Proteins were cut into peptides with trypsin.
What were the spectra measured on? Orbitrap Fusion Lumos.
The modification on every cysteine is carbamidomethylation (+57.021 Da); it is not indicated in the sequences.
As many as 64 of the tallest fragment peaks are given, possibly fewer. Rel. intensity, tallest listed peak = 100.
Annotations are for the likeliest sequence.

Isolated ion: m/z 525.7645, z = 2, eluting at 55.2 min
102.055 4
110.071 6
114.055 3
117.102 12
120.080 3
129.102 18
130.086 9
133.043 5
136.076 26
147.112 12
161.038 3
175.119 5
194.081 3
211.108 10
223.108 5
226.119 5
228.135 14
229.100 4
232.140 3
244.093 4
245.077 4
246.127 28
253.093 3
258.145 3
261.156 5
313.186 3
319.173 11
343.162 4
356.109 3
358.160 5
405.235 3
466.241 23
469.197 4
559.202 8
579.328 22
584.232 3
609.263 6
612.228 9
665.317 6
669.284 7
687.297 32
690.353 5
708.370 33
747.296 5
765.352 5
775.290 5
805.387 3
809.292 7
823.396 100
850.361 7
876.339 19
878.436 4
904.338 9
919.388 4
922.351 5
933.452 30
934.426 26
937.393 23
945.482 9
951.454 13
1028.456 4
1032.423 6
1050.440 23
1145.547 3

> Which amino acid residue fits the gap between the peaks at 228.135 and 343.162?
Difference 115.027, in line with aspartate (D) (residue mass 115.027).

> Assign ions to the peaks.
imm E at 102.06; imm F at 120.08; y1+ at 175.12; b2-NH3+ at 211.11; b2+ at 228.14; y2+ at 232.14; int. QD at 244.09; int. DE at 245.08; y3+ at 319.17; b3+ at 343.16; int. DEL at 358.16; y4+ at 466.24; y5+ at 579.33; y6-H2O+ at 690.35; y6+ at 708.37; y7-H2O+ at 805.39; y7+ at 823.40; y8-H2O+ at 933.45; y8-NH3+ at 934.43; y8+ at 951.45

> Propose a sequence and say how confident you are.
VQDELFSGR, probability 99%

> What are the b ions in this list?
b2 and b3.